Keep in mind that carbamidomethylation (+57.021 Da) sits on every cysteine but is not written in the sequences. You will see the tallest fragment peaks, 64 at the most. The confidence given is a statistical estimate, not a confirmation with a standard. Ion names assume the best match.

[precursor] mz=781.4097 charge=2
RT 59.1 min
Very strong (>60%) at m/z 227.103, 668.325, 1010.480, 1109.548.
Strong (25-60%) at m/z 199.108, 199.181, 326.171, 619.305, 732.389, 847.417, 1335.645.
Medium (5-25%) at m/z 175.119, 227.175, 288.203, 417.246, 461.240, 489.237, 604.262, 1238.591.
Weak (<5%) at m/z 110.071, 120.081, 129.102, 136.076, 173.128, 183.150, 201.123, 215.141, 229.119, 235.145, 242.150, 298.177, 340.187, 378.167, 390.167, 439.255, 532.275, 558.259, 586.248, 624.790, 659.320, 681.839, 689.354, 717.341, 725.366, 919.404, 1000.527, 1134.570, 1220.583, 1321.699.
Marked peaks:
- 136.076: Y immonium
- 173.128: internal-IS-CO
- 175.119: y1
- 199.108: internal-PE-CO
- 199.181: a2
- 201.123: internal-IS
- 227.103: internal-PE
- 227.175: b2
- 229.119: internal-EV
- 288.203: y2
- 326.171: internal-PEV
- 340.187: internal-IPE
- 378.167: internal-VYD
- 417.246: y3
- 439.255: internal-IPEV
- 489.237: internal-PEVY
- 532.275: y4
- 604.262: internal-PEVYD
- 619.305: y5
- 659.320: y11-H2O++
- 668.325: y11++
- 717.341: internal-PEVYDI
- 732.389: y6
- 847.417: y7
- 1010.480: y8
- 1109.548: y9
- 1220.583: y10-H2O
- 1238.591: y10
- 1335.645: y11
Interpretation: LIPEVYDISDELR
Conf.: 99%
Modifications: none
Molecular formula: C70H112N16O24
Share of listed intensity explained: 95%
Bonds covered: 11 of 12
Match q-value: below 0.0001
Protein: Glutamate 5-kinase (proB, Q7N7B2)
Location: 188-200
Organism: Photorhabdus laumondii
Observed mass: 1560.805 Da

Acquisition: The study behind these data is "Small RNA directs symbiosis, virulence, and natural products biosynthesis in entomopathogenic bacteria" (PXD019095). Species sampled: Photorhabdus laumondii. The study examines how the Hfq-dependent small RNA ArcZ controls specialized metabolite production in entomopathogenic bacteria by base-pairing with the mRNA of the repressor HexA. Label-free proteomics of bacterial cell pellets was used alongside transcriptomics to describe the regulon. The peptides result from digestion with trypsin. The data come from Q Exactive.